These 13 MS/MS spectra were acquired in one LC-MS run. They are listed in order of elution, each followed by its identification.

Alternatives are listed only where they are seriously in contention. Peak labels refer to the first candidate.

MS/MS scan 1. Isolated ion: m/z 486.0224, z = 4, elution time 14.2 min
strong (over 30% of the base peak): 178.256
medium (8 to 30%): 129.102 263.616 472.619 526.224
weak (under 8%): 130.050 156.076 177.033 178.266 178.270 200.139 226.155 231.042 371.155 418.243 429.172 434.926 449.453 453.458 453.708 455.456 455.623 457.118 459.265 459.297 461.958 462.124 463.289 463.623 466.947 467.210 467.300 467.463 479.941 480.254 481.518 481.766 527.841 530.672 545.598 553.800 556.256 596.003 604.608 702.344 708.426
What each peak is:
- y1 +H, 156.076
- y4 +EGS, 429.172
- y5 +P, 526.224
- y5^2+, 263.616
- y10^2+, 553.800
- b4, 459.265
- b7^2+ +TFK, 418.243
- b11^3+, 434.926
- b12^2+ +I, 708.426
- b12^3+, 472.619
- b16^3+, 596.003
- p-18^4+, 481.518
- p-17^4+, 481.766
- int. PEGS, 371.155
Potential peptides:
- RSSKTFKPKKNIPEGSH: 90%
Molecular formula: C85H141N27O25
Bonds covered: 6 of 16
Measured neutral mass: 1940.060 Da

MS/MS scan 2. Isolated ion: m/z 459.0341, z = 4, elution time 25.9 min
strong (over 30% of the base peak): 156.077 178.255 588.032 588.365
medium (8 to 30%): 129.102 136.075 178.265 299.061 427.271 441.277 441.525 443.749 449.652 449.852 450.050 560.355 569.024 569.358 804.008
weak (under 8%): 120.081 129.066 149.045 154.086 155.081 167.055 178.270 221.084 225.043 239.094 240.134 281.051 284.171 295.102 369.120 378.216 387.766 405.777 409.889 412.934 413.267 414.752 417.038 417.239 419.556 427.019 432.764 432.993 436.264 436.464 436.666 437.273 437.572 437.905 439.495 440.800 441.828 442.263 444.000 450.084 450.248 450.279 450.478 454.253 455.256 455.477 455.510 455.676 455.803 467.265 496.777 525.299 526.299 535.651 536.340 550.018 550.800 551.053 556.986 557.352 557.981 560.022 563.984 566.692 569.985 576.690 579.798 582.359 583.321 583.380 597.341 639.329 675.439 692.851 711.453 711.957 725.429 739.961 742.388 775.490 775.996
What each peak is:
- y1 +H, 156.077
- y2 +K, 284.171
- y4 +LE, 526.299
- y5 +A, 597.341
- y6 +K, 725.429
- y7^2+ +K, 427.271
- y14^3+, 550.018
- y15^3+ +G, 569.024
- y15^4+, 427.019
- y16^3+ +G, 588.032
- y16^4+, 441.277
- b2 +AG, 129.066
- b12^3+, 412.934
- b15^2+ +ALE, 775.490
- b16^3+ +K, 560.022
- b12^3+ isotope, 413.267
- y16^4+ isotope, 441.525
- y15^3+ isotope, 569.358
- y16^3+ isotope, 588.365
- b15^2+ isotope, 775.996
Potential peptides:
- AGGGQKVRLLKKALEKH: 99%
Molecular formula: C81H145N27O21
Bonds covered: 9 of 16
Measured neutral mass: 1832.107 Da

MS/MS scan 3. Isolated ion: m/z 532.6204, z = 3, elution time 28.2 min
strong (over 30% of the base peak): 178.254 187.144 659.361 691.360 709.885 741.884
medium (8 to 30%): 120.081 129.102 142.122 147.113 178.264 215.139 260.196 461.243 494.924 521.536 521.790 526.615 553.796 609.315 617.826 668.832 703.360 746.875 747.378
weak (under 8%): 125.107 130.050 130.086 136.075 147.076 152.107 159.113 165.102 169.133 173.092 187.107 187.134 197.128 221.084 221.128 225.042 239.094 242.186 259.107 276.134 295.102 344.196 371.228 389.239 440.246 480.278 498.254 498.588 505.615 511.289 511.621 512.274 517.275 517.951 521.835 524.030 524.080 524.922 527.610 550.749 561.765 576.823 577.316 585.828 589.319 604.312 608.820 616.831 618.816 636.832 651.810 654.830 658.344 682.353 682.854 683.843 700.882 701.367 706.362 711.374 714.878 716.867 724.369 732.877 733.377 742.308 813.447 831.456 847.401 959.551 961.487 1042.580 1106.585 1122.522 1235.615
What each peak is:
- y1 +K, 147.113
- y2 +L, 260.196
- y3 +E, 389.239
- y5 +AE, 589.319
- y6 +N, 703.360
- y7 +K, 831.456
- y8 +K, 959.551
- y8^2+, 480.278
- y9 +M[+15.9949], 1106.585
- y9^2+, 553.796
- y10^2+ +Q, 617.826
- y11^2+ +F, 691.360
- y11^3+, 461.243
- y12^2+ +T, 741.884
- y12^3+, 494.924
- b2 +LT, 215.139
- b10^2+, 604.312
- b11^2+ +E, 668.832
- y1-18, 129.102
- y1-17, 130.086
- y2-18, 242.186
- y3-18, 371.228
- y7-18, 813.447
- y10-64^2+, 585.828
- y10-18^2+, 608.820
- y10-17^2+, 609.315
- y11-64^2+, 659.361
- y11-18^2+, 682.353
- y11-17^2+, 682.854
- y12-64^2+, 709.885
- y12-18^2+, 732.877
- y12-17^2+, 733.377
- b2-18, 197.128
- b3-18, 344.196
- b6-18, 747.378
- a2, 187.144
- p-64^3+, 511.289
- p-18^3+, 526.615
- int. FQ, 276.134
- immonium F, 120.081
- p-64^3+ isotope, 511.621
Potential peptides:
- LTFQM[+15.9949]KKNAEELK: 99%
Molecular formula: C70H118N18O22S
Bonds covered: 11 of 12
Measured neutral mass: 1594.839 Da

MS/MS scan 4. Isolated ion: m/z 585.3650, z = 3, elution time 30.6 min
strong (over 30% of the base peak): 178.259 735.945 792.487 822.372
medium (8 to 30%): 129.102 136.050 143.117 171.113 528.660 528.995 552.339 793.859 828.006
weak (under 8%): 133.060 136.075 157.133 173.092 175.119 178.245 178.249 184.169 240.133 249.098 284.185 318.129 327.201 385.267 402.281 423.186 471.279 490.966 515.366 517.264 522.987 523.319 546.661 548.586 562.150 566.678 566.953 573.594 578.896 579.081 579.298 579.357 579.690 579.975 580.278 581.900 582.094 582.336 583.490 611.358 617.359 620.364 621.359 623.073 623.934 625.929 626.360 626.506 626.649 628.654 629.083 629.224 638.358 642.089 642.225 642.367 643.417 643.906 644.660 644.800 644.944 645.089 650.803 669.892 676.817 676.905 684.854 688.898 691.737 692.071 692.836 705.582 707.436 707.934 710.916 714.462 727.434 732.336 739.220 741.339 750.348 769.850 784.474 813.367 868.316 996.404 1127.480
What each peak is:
- y1 +R, 175.119
- y3 +VK, 402.281
- y4 +L, 515.366
- y5 +Q, 643.417
- y6 +A, 714.462
- y10^2+, 579.357
- y12^2+ +QK, 707.436
- y13^2+ +G, 735.945
- y13^3+, 490.966
- y14^2+ +I, 792.487
- y14^3+, 528.660
- y15^2+ +A, 828.006
- y15^3+, 552.339
- b2 +VA, 171.113
- b9^2+, 471.279
- b12^2+ +VAQ, 620.364
- b13^2+ +L, 676.905
- y13-17^2+, 727.434
- b12-18^2+, 611.358
- a2, 143.117
- p-17^3+, 579.690
- y14^3+ isotope, 528.995
- y12^2+ isotope, 707.934
Potential peptides:
- VAIGQKRSTVAQLVKR: 99%
Molecular formula: C76H140N26O21
Bonds covered: 11 of 15
Measured neutral mass: 1753.073 Da

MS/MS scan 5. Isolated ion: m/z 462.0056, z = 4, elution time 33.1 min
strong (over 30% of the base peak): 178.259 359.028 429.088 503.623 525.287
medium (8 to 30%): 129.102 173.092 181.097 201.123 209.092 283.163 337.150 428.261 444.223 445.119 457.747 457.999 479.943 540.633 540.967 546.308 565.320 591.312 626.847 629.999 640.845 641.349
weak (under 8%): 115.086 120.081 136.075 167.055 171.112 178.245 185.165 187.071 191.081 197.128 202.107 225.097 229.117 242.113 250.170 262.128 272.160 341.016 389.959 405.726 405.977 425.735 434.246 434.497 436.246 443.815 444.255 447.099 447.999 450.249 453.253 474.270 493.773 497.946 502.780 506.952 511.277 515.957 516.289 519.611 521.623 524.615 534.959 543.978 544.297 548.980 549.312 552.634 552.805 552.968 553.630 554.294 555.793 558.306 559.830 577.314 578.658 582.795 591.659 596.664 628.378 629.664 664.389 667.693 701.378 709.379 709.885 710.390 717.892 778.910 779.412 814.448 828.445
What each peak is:
- y2 +PG, 173.092
- y3 +V, 272.160
- y4 +R, 428.261
- y5 +H, 565.320
- y5^2+, 283.163
- y6 +V, 664.389
- y10^2+, 559.830
- y12^3+ +RY, 479.943
- y13^3+ +A, 503.623
- y14^3+ +Q, 546.308
- y15^3+ +P, 578.658
- y15^4+, 434.246
- b2 +[-17.0265]-QP, 209.092
- b3 +Q, 337.150
- b9^2+, 555.793
- b10^2+ +A, 591.312
- b11^2+ +V, 640.845
- b12^2+ +H, 709.379
- b13^3+ +R, 525.287
- b14^3+ +V, 558.306
- b2-18, 191.081
- b10-17^2+, 582.795
- b13-17^2+, 778.910
- b14-17^2+, 828.445
- a2, 181.097
- p-17^4+, 457.747
- int. PQAR, 453.253
- immonium Y, 136.075
- y15^4+ isotope, 434.497
- p-17^4+ isotope, 457.999
- b11^2+ isotope, 641.349
- b12^2+ isotope, 709.885
- b12^2+ 2nd isotope, 710.390
- b13-17^2+ isotope, 779.412
Potential peptides:
- [-17.0265]-QPQARYQRVAVHRVPG: 99%
Molecular formula: C81H129N29O21
Bonds covered: 11 of 15
Measured neutral mass: 1843.993 Da

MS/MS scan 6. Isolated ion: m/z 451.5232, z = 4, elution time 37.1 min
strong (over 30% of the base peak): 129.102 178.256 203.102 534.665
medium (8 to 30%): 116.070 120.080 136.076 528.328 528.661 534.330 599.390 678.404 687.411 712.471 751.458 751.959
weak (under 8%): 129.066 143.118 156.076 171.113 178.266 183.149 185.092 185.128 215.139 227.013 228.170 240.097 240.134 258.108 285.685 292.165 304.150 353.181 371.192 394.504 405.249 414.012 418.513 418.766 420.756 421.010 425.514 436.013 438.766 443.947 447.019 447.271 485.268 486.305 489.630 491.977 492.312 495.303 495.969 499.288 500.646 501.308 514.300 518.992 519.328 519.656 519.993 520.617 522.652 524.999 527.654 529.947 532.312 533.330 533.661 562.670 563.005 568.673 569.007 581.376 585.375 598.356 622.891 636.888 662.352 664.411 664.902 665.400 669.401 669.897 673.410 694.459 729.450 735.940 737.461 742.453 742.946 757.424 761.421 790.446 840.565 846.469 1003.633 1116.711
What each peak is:
- y2 +PS, 203.102
- y3 +T, 304.150
- y15^3+, 568.673
- b2 +VK, 228.170
- b4 +EQ, 485.268
- b5 +I, 598.356
- b6 +Y, 761.421
- b11^3+, 443.947
- b13^3+ +GL, 500.646
- b14^3+ +T, 534.330
- y2-18, 185.092
- p-18^4+, 447.019
- p-17^4+, 447.271
- immonium Y, 136.076
- b14^3+ isotope, 534.665
- y15^3+ isotope, 569.007
Potential peptides:
- VKEQIYKLAKKGLTPS: 99%
Molecular formula: C83H143N21O23
Bonds covered: 8 of 15
Measured neutral mass: 1802.064 Da

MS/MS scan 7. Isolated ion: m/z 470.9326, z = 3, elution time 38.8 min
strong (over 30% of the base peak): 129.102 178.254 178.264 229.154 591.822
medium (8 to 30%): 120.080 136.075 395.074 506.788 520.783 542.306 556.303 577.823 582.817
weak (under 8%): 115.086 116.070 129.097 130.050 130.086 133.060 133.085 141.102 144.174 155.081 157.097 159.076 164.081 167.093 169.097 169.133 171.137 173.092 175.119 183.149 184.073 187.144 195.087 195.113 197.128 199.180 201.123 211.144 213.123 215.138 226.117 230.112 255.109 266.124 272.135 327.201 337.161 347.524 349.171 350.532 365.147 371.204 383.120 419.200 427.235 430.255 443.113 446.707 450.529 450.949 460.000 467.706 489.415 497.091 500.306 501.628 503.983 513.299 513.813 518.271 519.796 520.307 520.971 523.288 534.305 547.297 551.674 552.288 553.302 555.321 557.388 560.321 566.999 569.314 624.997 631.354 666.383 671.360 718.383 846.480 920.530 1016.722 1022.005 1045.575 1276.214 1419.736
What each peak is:
- y2 +PI, 229.154
- b2 +DR, 272.135
- b3 +F, 419.200
- b4 +V, 518.271
- b5 +L, 631.354
- b6 +S, 718.383
- b7 +K, 846.480
- b9^2+ +GH, 520.783
- b10^2+ +A, 556.303
- b11^2+ +A, 591.822
- y2-18, 211.144
- b2-17, 255.109
- b10-18^2+, 547.297
- b11-18^2+, 582.817
- int. GHA, 266.124
- int. GHAA, 337.161
- immonium F, 120.080
Potential peptides:
- DRFVLSKGHAAPI: 99%
Molecular formula: C64H103N19O17
Bonds covered: 9 of 12
Measured neutral mass: 1409.776 Da

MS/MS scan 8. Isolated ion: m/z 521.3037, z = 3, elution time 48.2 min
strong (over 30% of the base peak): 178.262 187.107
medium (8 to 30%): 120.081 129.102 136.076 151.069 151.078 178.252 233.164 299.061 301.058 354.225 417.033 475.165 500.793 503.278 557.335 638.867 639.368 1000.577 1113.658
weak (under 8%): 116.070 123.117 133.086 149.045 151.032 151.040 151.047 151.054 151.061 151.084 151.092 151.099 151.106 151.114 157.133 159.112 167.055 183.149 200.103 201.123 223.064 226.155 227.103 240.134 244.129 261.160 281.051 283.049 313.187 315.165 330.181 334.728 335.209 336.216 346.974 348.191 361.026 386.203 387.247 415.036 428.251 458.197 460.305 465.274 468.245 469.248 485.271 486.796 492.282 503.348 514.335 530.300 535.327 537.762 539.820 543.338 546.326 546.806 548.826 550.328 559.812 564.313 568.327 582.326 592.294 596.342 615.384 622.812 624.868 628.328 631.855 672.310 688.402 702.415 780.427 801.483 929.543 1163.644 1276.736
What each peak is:
- y2 +PA, 187.107
- b2^2+ +KK, 129.102
- b5 +GSI, 514.335
- b6 +T, 615.384
- b7 +S, 702.415
- b8 +V, 801.483
- b9 +Q, 929.543
- b9^2+, 465.274
- b10 +A, 1000.577
- b10^2+, 500.793
- b11 +I, 1113.658
- b11^2+, 557.335
- b12 +Y, 1276.736
- b12^2+, 638.867
- b13^2+ +V, 688.402
- b10-17^2+, 492.282
- b11-17^2+, 548.826
- int. QAI, 313.187
- int. SVQ, 315.165
- int. AIY, 348.191
- int. SVQA, 386.203
- immonium Y, 136.076
- b12^2+ isotope, 639.368
Potential peptides:
- KKGSITSVQAIYVPA: 99%
Molecular formula: C71H120N18O21
Bonds covered: 10 of 14
Measured neutral mass: 1560.889 Da

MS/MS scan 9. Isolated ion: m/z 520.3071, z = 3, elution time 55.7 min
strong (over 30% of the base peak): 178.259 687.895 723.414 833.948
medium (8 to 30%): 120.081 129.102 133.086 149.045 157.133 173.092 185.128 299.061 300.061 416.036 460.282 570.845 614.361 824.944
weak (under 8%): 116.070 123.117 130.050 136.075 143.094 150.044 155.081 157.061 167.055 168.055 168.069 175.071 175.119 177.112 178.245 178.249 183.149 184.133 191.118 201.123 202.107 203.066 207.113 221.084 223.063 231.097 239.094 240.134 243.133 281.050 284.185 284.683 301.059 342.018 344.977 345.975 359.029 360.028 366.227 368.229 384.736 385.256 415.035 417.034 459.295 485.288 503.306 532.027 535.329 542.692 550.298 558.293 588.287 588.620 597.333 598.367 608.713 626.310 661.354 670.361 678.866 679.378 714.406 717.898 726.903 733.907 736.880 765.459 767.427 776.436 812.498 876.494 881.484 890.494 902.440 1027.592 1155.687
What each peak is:
- y1 +R, 175.119
- y3 +PL, 385.256
- y5 +NV, 598.367
- y7 +TI, 812.498
- y9^2+ +TR, 535.329
- y10^2+ +A, 570.845
- y11^2+ +S, 614.361
- y12^2+ +F, 687.895
- y13^2+ +A, 723.414
- b2 +IA, 185.128
- y3-17, 368.229
- y12-17^2+, 679.378
- y13-18^2+, 714.406
- a2, 157.133
- immonium F, 120.081
Potential peptides:
- IAFSATRTINVPLR: 99%
Molecular formula: C70H119N21O19
Bonds covered: 9 of 13
Measured neutral mass: 1557.899 Da

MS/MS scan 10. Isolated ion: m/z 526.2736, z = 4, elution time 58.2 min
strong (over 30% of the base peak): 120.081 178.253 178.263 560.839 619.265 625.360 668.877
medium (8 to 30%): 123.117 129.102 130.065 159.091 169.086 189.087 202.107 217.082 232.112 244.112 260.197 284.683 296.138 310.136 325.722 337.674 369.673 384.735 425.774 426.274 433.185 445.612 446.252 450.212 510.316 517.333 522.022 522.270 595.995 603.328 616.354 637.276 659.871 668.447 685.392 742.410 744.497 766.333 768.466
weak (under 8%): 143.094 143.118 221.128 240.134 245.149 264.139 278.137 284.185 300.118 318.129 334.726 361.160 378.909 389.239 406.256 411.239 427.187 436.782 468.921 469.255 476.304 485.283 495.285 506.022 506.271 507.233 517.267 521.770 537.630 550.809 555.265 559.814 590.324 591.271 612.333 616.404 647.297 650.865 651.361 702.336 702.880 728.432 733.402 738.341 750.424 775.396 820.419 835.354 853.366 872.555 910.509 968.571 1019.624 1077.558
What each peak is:
- y2 +KL, 260.197
- y3 +E, 389.239
- y4 +K, 517.333
- y5 +V, 616.404
- y6 +K, 744.497
- y7 +Q, 872.555
- y7^2+, 436.782
- y8 +F, 1019.624
- y8^2+, 510.316
- y9^2+ +T, 560.839
- y10^2+ +E, 625.360
- y11^2+ +S, 668.877
- y11^3+, 446.252
- y12^2+ +F, 742.410
- b3 +M[+15.9949]RE, 433.185
- b4 +W, 619.265
- b4^2+, 310.136
- b5 +F, 766.333
- b6 +S, 853.366
- b6^2+, 427.187
- y10-18^2+, 616.354
- y11-18^2+, 659.871
- y12-18^2+, 733.402
- b4-64, 555.265
- b5-64, 702.336
- b6-18, 835.354
- a4, 591.271
- a5, 738.341
- p-18^4+, 521.770
- p-17^4+, 522.022
- int. SE-28, 189.087
- int. SE, 217.082
- int. SET-18, 300.118
- int. SET, 318.129
- immonium F, 120.081
- immonium W, 159.091
- p-17^4+ isotope, 522.270
Potential peptides:
- M[+15.9949]REWFSETFQKVKEKL: 99%
Molecular formula: C96H148N24O27S
Bonds covered: 12 of 15
Measured neutral mass: 2101.065 Da

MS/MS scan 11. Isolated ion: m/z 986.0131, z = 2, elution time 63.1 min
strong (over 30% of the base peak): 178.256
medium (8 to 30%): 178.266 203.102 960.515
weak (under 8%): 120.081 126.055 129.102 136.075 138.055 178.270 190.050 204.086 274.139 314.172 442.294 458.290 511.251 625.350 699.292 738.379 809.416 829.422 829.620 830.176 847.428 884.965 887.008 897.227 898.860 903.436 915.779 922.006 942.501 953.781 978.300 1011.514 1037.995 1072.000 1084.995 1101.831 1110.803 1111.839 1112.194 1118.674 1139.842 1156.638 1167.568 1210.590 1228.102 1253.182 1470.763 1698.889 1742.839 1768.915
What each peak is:
- y2 +PS, 203.102
- y3 +A, 274.139
- y10, 1011.514
- b8, 847.428
- b9 +I, 960.515
- b11 +PV, 1156.638
- b14 +AQD, 1470.763
- b17 +LNA, 1768.915
- b17^2+, 884.965
- b8-18, 829.422
- b9-18, 942.501
- int. PVAQD, 511.251
- immonium Y, 136.075
Potential peptides:
- ELNGAYKAIPVAQDLNAPS: 90%
Molecular formula: C87H139N23O29
Bonds covered: 6 of 18
Measured neutral mass: 1970.012 Da

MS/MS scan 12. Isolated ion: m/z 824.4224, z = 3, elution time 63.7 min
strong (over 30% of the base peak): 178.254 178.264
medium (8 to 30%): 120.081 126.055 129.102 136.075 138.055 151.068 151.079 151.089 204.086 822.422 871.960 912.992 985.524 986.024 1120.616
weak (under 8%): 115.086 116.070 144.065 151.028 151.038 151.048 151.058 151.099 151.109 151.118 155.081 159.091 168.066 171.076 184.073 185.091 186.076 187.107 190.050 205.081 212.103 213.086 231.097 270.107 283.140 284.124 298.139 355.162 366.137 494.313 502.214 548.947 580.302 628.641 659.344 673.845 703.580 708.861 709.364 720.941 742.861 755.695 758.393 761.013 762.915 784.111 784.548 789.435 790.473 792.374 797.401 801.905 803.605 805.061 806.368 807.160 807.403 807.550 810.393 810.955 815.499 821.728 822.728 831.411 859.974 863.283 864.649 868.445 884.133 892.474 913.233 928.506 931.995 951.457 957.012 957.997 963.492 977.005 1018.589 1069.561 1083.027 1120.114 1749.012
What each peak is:
- y2 +AD, 205.081
- y5 +PAE, 502.214
- b10^2+, 580.302
- b12^2+ +WA, 708.861
- b13^2+ +V, 758.393
- b14^2+ +Q, 822.422
- b15^2+ +V, 871.960
- b16^2+ +L, 928.506
- b17^2+ +G, 957.012
- b18^2+ +G, 985.524
- b20^2+ +PA, 1069.561
- y9-18, 810.393
- b7-18, 789.435
- b18-17^2+, 977.005
- immonium Y, 136.075
- immonium W, 159.091
- b18^2+ isotope, 986.024
Potential peptides:
- PPPRPVYTNHWAVQVLGGPAEAD: 90%
Molecular formula: C113H167N31O32
Bonds covered: 10 of 22
Measured neutral mass: 2470.245 Da

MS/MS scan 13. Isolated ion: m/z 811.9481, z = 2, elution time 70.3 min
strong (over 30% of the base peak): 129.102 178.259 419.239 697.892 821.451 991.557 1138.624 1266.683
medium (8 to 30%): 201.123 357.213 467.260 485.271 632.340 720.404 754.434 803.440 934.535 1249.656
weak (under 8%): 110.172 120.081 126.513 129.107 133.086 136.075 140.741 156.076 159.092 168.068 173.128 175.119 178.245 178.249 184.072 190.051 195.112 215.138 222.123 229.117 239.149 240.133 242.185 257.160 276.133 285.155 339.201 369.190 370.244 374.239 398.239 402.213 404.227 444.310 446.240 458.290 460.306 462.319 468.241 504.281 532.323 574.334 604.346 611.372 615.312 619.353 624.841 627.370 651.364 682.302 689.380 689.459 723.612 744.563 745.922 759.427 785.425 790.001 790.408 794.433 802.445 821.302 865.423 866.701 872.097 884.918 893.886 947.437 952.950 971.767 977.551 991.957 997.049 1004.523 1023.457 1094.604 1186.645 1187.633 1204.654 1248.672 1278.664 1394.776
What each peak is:
- y1 +R, 175.119
- y3 +PF, 419.239
- y4 +I, 532.323
- y5 +S, 619.353
- y6 +T, 720.404
- y7 +T, 821.451
- y8 +L, 934.535
- y9 +G, 991.557
- y10 +F, 1138.624
- y11 +Q, 1266.683
- y12 +K, 1394.776
- y12^2+, 697.892
- y13^2+ +L, 754.434
- b2 +DL, 229.117
- b3 +K, 357.213
- b4 +Q, 485.271
- b5 +F, 632.340
- b7 +GL, 802.445
- b11, 1204.654
- b12^2+ +P, 651.364
- y3-17, 402.213
- y11-18, 1248.672
- y11-17, 1249.656
- y11-18^2+, 624.841
- y12-17^2+, 689.380
- y13-17^2+, 745.922
- b3-18, 339.201
- b4-18, 467.260
- b4-17, 468.241
- b5-17, 615.312
- b7-17, 785.425
- b11-18, 1186.645
- b11-17, 1187.633
- a2, 201.123
- a5, 604.346
- p-17^2+, 803.440
- int. LT, 215.138
- int. LK, 242.185
- int. KQ, 257.160
- int. QF, 276.133
- int. LKQ, 370.244
- int. KQF, 404.227
- int. QFGL, 446.240
- immonium F, 120.081
Potential peptides:
- DLKQFGLTTSIPFR: 99%
Molecular formula: C75H119N19O21
Bonds covered: 13 of 13
Measured neutral mass: 1621.882 Da

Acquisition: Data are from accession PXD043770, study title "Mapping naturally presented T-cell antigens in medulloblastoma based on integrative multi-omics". The sample was prepared from Homo sapiens. Recorded for this sample: material: brain tumor tissue; clinical group: medulloblastoma; extract: HLA class II immunoprecipitation (Tü39 and L243). No protease was used to prepare these peptides. Instrument used: Orbitrap Fusion Lumos. Fragmentation used: HCD.